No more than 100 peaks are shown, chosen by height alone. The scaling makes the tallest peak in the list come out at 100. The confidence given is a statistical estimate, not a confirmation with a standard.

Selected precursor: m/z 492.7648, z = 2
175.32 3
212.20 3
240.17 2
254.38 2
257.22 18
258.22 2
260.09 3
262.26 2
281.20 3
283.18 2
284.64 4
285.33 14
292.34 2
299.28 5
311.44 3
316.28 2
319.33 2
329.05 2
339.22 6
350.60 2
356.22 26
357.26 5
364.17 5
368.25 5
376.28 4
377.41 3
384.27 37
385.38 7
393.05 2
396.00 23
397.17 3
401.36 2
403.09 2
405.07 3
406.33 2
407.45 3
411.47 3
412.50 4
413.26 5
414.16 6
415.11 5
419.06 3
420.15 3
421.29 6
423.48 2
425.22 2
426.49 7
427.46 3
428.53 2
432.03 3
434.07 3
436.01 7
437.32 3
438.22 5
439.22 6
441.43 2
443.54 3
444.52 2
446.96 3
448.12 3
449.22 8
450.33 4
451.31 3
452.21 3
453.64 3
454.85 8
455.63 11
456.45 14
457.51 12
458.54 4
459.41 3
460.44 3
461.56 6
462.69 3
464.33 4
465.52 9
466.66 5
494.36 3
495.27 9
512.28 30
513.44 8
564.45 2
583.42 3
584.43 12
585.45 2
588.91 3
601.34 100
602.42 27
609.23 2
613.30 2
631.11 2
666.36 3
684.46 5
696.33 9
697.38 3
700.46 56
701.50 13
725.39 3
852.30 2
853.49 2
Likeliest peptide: [Carbamidomethyl]-GGLVQPGGSR (70%); or something else (30%)
What each peak is:
mz,ion
257.22,a3
262.26,y2
285.33,b3
356.22,a4
376.28,y4
384.27,b4
385.38,b4+i
495.27,b5-NH3
512.28,b5
513.44,b5+i
601.34,y6
602.42,y6+i
666.36,b7
700.46,y7
701.50,y7+i

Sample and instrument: Organism of origin: Mus musculus. Digest: trypsin. Setup: LTQ Orbitrap Discovery, CID. Fragments were measured at unit resolution, so match them within 0.5 m/z.